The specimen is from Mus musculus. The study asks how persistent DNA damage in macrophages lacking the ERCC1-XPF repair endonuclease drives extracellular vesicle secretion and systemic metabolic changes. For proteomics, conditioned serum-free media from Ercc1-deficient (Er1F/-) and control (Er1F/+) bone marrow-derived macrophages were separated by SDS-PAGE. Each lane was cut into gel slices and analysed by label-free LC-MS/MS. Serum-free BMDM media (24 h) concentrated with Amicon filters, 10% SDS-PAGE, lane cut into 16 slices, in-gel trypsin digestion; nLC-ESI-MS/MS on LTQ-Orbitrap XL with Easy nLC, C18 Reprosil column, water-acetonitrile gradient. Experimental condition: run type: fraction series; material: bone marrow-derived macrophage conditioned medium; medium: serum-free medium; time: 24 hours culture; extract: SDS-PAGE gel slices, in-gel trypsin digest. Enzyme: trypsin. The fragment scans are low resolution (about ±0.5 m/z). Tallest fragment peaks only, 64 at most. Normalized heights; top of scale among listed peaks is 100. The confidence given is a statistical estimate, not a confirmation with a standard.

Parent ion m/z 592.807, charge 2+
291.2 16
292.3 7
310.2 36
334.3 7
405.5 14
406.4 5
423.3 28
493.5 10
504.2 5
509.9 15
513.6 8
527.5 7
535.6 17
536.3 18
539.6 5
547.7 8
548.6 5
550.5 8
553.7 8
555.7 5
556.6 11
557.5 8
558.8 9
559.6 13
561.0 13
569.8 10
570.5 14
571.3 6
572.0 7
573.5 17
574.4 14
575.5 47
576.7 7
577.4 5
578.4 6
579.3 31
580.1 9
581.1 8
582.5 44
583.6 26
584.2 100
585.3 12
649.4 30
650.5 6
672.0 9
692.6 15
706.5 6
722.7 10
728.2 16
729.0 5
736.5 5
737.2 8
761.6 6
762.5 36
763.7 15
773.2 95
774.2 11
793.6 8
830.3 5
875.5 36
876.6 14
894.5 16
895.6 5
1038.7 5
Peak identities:
| m/z | ion |
|---|---|
| 291.2 | y3 +SGK |
| 649.4 | y7 |
| 762.5 | y8 +L |
| 875.5 | y9 +L |
| 535.6 | y10 2+ +H(cam) |
| 310.2 | b2 +DH(cam) |
| 423.3 | b3 +L |
| 536.3 | b4 +L |
| 692.6 | b6 +GV |
| 894.5 | b8 +SD |
| 584.2 | parent-H2O 2+ |
| 650.5 | y7 isotope |
| 876.6 | y9 isotope |
| 895.6 | b8 isotope |
Hits: {"DH(cam)LLGVSDSGK": "65%", "(cam)-DHLLGVSDSGK": "5%"}
Measured neutral mass: 1183.599 Da